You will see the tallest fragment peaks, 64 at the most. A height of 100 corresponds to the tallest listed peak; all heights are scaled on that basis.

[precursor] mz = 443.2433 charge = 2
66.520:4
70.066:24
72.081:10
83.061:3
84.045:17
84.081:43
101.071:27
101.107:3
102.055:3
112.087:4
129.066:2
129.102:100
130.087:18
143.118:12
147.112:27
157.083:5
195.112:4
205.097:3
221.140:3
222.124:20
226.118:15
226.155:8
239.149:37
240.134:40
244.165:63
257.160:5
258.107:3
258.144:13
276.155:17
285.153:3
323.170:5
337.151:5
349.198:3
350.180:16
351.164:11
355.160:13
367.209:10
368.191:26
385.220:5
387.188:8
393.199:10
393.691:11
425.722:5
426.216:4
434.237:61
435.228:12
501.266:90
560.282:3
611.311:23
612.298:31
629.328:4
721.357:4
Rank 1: QKQPQEK
Confidence: fairly high, 95%
Formula: C37H64N12O13; Precursor mass error: +0.5 ppm; Matched intensity: 75%; Cleavages seen: 4 of 6; Neutral mass: 884.472 Da
Marked peaks:
66.520:4 "?"
70.066:24 "Imm-P"
72.081:10 "?"
83.061:3 "?"
84.045:17 "Imm-E-H2O"
84.081:43 "Imm-K-NH3"
101.071:27 "a1+"
101.107:3 "Imm-K"
102.055:3 "Imm-E"
112.087:4 "?"
129.066:2 "?"
129.102:100 "y1-H2O+"
130.087:18 "y1-NH3+"
143.118:12 "?"
147.112:27 "y1+"
157.083:5 "?"
195.112:4 "?"
205.097:3 "?"
221.140:3 "?"
222.124:20 "?"
226.118:15 "int. QP"
226.155:8 "?"
239.149:37 "b2-H2O+"
240.134:40 "b2-NH3+"
244.165:63 "?"
257.160:5 "b2+"
258.107:3 "int. QE"
258.144:13 "y2-H2O+"
276.155:17 "y2+"
285.153:3 "?"
323.170:5 "?"
337.151:5 "int. PQE-H2O"
349.198:3 "?"
350.180:16 "?"
351.164:11 "?"
355.160:13 "int. PQE"
367.209:10 "b3-H2O+"
368.191:26 "b3-NH3+"
385.220:5 "b3+"
387.188:8 "y3-NH3+"
393.199:10 "?"
393.691:11 "?"
425.722:5 "?"
426.216:4 "?"
434.237:61 "prec-H2O++"
435.228:12 "?"
501.266:90 "y4+"
560.282:3 "?"
611.311:23 "y5-H2O+"
612.298:31 "y5-NH3+"
629.328:4 "y5+"
721.357:4 "b6-H2O+"

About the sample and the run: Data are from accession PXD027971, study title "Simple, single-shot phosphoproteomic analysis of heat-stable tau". The study's record names Macaca mulatta and Rattus norvegicus. The enzyme used for digestion was trypsin. Instrument = Q Exactive.